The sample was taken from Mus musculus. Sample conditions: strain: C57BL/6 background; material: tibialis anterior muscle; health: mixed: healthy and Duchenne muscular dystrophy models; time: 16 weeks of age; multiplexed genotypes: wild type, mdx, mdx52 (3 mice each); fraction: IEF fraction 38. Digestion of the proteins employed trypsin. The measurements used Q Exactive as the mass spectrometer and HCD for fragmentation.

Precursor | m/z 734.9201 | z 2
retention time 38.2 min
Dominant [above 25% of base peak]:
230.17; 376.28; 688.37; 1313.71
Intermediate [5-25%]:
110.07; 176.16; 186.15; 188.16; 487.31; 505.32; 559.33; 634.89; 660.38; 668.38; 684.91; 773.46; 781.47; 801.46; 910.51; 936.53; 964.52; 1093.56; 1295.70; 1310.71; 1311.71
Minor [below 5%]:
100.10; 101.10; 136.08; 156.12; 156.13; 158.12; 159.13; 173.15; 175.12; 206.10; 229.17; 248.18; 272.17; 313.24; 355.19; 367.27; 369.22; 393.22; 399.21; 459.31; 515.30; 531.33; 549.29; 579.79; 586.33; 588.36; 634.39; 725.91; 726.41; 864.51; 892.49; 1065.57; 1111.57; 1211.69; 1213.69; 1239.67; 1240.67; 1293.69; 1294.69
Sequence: (+229.16)-TK(+100.02)ELYEK(+229.16) - fairly high, 90%
Calculated mass: 1467.8227 Da; Source protein: Titin (Ttn, A2ASS6); Position in protein: 33033-33039; Organism: Mus musculus; Stretches of unproven order: T1-K2
Fragment assignments:
mz,ion
230.17,tag ion
376.28,y1
688.37,b3
668.38,y3
505.32,y2
801.46,b4
781.47,y4
559.33,b2
964.52,b5
660.38,a3
1093.56,b6
910.51,y5
487.31,y2-H2O
773.46,a4
936.53,a5
531.33,a2
726.41,parent-H2O 2+ M+1
136.08,imm(Y)
725.91,parent-H2O 2+
1065.57,a6
892.49,y5-H2O